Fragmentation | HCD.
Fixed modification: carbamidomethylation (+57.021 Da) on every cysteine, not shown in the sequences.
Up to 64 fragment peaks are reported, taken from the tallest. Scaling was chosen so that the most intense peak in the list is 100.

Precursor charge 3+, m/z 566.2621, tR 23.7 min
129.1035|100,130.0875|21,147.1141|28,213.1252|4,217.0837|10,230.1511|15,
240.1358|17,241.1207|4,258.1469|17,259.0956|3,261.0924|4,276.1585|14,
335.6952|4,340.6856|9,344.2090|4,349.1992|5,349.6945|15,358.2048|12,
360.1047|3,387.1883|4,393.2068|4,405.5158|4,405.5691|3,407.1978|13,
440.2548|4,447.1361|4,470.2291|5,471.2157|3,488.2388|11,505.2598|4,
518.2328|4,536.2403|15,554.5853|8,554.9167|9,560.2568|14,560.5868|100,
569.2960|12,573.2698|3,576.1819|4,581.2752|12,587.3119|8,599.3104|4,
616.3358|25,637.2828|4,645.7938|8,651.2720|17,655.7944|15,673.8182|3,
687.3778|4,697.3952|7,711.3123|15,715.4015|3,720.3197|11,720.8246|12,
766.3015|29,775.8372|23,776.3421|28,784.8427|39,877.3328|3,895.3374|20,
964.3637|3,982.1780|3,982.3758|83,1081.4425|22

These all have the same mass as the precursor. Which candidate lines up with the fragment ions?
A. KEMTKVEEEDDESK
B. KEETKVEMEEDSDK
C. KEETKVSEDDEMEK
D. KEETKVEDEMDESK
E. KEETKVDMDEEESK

It is C, KEETKVSEDDEMEK.

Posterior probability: 99%
Annotated peaks: 147.1141 y(1) | 276.1585 y(2) | 407.1978 y(3) | 536.2403 y(4) | 651.2720 y(5) | 766.3015 y(6) | 895.3374 y(7) | 982.3758 y(8) | 1081.4425 y(9) | 655.7944 y(11)(2+) | 720.3197 y(12)(2+) | 784.8427 y(13)(2+) | 258.1469 b(2) | 387.1883 b(3) | 488.2388 b(4) | 616.3358 b(5) | 715.4015 b(6) | 358.2048 b(6)(2+) | 581.2752 b(10)(2+) | 645.7938 b(11)(2+) | 711.3123 b(12)(2+) | 775.8372 b(13)(2+) | 129.1035 y(1)-18 | 130.0875 y(1)-17 | 518.2328 y(4)-18 | 877.3328 y(7)-18 | 964.3637 y(8)-18 | 240.1358 b(2)-18 | 241.1207 b(2)-17 | 470.2291 b(4)-18 | 471.2157 b(4)-17 | 599.3104 b(5)-17 | 697.3952 b(6)-18 | 349.1992 b(6)-18(2+) | 349.6945 b(6)-17(2+) | 393.2068 b(7)-17(2+) | 637.2828 b(11)-17(2+) | 230.1511 a(2) | 560.2568 parent-18(3+) | 560.5868 parent-17(3+) | 217.0837 int SE | 259.0956 int EE | 261.0924 int EM | 360.1047 int EDD | 447.1361 int SEDD | 720.8246 y(12)(2+)+i | 776.3421 b(13)(2+)+i